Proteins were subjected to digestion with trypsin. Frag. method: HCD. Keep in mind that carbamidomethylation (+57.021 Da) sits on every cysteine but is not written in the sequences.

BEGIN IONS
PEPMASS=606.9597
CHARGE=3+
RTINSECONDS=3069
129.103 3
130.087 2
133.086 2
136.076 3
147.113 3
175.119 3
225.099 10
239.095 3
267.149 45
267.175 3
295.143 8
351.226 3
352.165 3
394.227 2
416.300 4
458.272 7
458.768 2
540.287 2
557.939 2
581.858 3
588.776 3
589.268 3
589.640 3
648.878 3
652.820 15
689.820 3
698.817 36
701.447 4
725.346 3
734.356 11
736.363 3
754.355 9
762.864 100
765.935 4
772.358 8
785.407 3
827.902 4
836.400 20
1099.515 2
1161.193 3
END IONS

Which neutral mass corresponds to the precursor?
Neutral mass = 3 × (m/z − 1.00728) = 1817.857 Da.

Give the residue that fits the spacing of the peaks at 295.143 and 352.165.
Subtraction gives 57.022, which matches the residue mass of glycine (G) (57.021).

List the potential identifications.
{"FFGYCNDVDRELRK": "confident"}

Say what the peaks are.
y1-18 (129.103) | y1-17 (130.087) | imm. Y (136.076) | y1 (147.113) | a2 (267.149) | b2 (295.143) | y5(2+) (351.226) | b3 (352.165) | y3 (416.300) | y7(2+) (458.272) | y13(3+) (557.939) | y10(2+) (652.820) | y5 (701.447) | y11-18(2+) (725.346) | y11(2+) (734.356) | y12-17(2+) (754.355) | y12(2+) (762.864) | y13(2+) (836.400)